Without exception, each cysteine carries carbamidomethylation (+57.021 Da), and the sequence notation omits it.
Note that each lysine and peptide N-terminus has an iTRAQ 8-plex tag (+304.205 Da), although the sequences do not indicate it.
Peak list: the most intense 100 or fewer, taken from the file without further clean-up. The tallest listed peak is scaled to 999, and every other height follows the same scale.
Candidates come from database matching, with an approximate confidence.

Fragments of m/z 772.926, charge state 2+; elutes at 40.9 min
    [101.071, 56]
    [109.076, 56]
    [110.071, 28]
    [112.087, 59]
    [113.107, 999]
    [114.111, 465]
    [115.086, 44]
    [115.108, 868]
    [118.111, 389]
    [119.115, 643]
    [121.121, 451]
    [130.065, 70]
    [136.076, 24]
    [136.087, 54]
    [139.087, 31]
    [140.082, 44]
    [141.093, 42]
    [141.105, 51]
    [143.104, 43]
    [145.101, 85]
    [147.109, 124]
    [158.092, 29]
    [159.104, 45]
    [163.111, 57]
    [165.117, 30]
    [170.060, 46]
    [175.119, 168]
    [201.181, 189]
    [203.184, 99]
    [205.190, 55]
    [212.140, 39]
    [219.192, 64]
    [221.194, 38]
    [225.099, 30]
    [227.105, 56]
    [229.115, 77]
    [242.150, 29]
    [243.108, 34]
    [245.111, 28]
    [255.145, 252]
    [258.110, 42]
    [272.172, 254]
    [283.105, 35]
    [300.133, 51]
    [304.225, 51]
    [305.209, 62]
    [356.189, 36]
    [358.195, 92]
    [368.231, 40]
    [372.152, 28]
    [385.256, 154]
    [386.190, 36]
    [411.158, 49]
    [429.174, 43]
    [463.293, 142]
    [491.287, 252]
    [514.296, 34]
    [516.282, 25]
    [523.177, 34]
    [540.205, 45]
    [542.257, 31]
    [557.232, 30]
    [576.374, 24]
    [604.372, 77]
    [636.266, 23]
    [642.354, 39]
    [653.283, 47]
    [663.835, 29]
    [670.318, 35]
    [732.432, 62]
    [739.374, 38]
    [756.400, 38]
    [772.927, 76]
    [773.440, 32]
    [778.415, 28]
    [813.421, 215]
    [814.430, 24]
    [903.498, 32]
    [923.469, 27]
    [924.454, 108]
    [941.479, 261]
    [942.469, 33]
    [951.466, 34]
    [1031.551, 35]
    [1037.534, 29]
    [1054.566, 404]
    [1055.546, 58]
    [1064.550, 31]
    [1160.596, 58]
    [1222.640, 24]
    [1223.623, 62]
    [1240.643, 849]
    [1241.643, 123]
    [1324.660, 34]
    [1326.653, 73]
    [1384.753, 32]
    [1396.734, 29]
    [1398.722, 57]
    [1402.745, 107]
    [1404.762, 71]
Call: WLQGNQELPR
Confidence: confident
Intensity explained: 63%; Bonds covered: 9 of 9; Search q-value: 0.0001; From protein: Ig-like domain-containing protein (A0A452EE69); Location: 42-51; Organism: Capra hircus; Neutral mass: 1543.837 Da
Matched peaks:
* 101.071 = immonium Q
* 112.087 = immonium R-NH3
* 113.107 = reporter ion
* 114.111 = reporter ion
* 115.108 = reporter ion
* 118.111 = reporter ion
* 119.115 = reporter ion
* 121.121 = reporter ion
* 158.092 = y1-NH3
* 175.119 = y1
* 255.145 = y2-NH3
* 272.172 = y2
* 368.231 = y3-NH3
* 372.152 = int(NQE)
* 385.256 = y3
* 429.174 = int(GNQE)
* 463.293 = a1
* 491.287 = b1
* 514.296 = y4
* 576.374 = a2
* 604.372 = b2
* 642.354 = y5
* 732.432 = b3
* 739.374 = y6-NH3
* 756.400 = y6
* 772.927 = parent^2+
* 813.421 = y7
* 814.430 = y7 M+1
* 903.498 = b5
* 923.469 = y8-H2O
* 924.454 = y8-NH3
* 941.479 = y8
* 1031.551 = b6
* 1037.534 = y9-NH3
* 1054.566 = y9
* 1160.596 = b7

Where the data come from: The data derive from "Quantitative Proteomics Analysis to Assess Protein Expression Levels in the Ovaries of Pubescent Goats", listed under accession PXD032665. Sample origin: Capra hircus. Conditions of this sample: strain: Anhui white goat; material: ovary; itraq mix: prepubertal and pubertal ovaries. Protein digestion was performed with trypsin. The experiment used Q Exactive HF as its mass spectrometer.